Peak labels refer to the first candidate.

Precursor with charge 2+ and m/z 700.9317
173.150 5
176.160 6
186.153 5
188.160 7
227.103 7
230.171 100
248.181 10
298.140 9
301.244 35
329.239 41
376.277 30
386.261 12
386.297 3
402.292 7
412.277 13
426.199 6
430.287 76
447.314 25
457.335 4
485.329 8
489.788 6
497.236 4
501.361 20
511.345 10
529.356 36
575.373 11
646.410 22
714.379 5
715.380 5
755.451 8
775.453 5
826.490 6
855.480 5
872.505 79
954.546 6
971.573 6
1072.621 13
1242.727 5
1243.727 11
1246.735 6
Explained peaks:
376.277 y(1) +K(tmt)
447.314 y(2) +A
575.373 y(3) +Q
646.410 y(4) +A
775.453 y(5) +E
872.505 y(6) +P
971.573 y(7) +V
1072.621 y(8) +T
329.239 b(1) +(tmt)-V
430.287 b(2) +T
529.356 b(3) +V
755.451 b(5) +PE
826.490 b(6) +A
954.546 b(7) +Q
855.480 y(6)-NH3
412.277 b(2)-H2O
511.345 b(3)-H2O
301.244 a(1)
402.292 a(2)
501.361 a(3)
227.103 internal PE
298.140 internal PEA
426.199 internal PEAQ
497.236 internal PEAQA
230.171 tag ion
Peptide candidates:
- (tmt)-VTVPEAQAK(tmt), probability 99%
Mods: a TMT 6/10/11-plex tag on the N-terminus and a TMT 6/10/11-plex tag on K9; Calculated monoisotopic mass: 1399.8441 Da; Share of listed intensity explained: 85%; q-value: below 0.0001; Protein: Sodium/potassium/calcium exchanger 2 (Slc24a2, Q8BUN9); Protein's organism: Mus musculus; Neutral mass: 1399.849 Da

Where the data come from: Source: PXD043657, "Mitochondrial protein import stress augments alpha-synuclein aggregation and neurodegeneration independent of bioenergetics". The sample comes from Mus musculus. The sample: material: spinal cord, Triton X-100 insoluble fraction; extract: 0.5% Triton X-100 insoluble fraction. Cleavage enzyme: trypsin. Acquisition instrument: Orbitrap Fusion Lumos.